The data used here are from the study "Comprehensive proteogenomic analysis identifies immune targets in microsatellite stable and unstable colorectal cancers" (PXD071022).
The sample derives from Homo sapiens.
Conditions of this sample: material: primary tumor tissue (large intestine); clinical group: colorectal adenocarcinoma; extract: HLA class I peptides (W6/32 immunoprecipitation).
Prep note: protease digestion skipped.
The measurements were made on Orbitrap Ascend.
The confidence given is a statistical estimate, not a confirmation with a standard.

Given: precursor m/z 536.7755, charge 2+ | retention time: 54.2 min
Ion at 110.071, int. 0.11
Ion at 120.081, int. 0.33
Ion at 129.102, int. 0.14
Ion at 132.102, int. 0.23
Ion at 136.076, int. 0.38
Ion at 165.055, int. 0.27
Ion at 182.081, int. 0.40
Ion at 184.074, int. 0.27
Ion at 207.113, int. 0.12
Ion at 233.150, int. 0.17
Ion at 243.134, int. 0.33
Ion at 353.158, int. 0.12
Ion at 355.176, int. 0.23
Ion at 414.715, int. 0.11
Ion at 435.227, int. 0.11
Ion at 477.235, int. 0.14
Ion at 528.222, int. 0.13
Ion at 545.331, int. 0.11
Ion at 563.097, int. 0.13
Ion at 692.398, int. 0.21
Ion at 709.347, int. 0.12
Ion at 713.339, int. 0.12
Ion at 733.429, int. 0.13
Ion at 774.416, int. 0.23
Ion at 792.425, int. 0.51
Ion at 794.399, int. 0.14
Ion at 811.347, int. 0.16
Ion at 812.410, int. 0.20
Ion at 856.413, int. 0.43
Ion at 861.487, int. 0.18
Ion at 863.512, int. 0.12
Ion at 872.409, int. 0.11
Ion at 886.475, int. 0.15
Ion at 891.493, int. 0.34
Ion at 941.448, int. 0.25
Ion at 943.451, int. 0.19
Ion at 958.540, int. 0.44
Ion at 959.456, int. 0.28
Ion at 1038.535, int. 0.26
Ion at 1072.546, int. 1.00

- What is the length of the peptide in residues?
  Number of residues: 10.

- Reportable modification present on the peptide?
  None to report.

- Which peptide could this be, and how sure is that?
  #1 GEGHFGKVEL (99%)

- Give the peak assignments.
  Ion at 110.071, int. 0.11 [imm. H]
Ion at 120.081, int. 0.33 [imm. F]
Ion at 129.102, int. 0.14 [n/a]
Ion at 132.102, int. 0.23 [y1]
Ion at 136.076, int. 0.38 [n/a]
Ion at 165.055, int. 0.27 [n/a]
Ion at 182.081, int. 0.40 [n/a]
Ion at 184.074, int. 0.27 [n/a]
Ion at 207.113, int. 0.12 [n/a]
Ion at 233.150, int. 0.17 [n/a]
Ion at 243.134, int. 0.33 [y2-H2O]
Ion at 353.158, int. 0.12 [n/a]
Ion at 355.176, int. 0.23 [n/a]
Ion at 414.715, int. 0.11 [n/a]
Ion at 435.227, int. 0.11 [y8-NH3++]
Ion at 477.235, int. 0.14 [n/a]
Ion at 528.222, int. 0.13 [b5]
Ion at 545.331, int. 0.11 [y5]
Ion at 563.097, int. 0.13 [n/a]
Ion at 692.398, int. 0.21 [y6]
Ion at 709.347, int. 0.12 [n/a]
Ion at 713.339, int. 0.12 [b7]
Ion at 733.429, int. 0.13 [n/a]
Ion at 774.416, int. 0.23 [n/a]
Ion at 792.425, int. 0.51 [n/a]
Ion at 794.399, int. 0.14 [b8-H2O]
Ion at 811.347, int. 0.16 [n/a]
Ion at 812.410, int. 0.20 [b8]
Ion at 856.413, int. 0.43 [n/a]
Ion at 861.487, int. 0.18 [n/a]
Ion at 863.512, int. 0.12 [n/a]
Ion at 872.409, int. 0.11 [n/a]
Ion at 886.475, int. 0.15 [y8]
Ion at 891.493, int. 0.34 [n/a]
Ion at 941.448, int. 0.25 [b9]
Ion at 943.451, int. 0.19 [n/a]
Ion at 958.540, int. 0.44 [n/a]
Ion at 959.456, int. 0.28 [n/a]
Ion at 1038.535, int. 0.26 [n/a]
Ion at 1072.546, int. 1.00 [prec]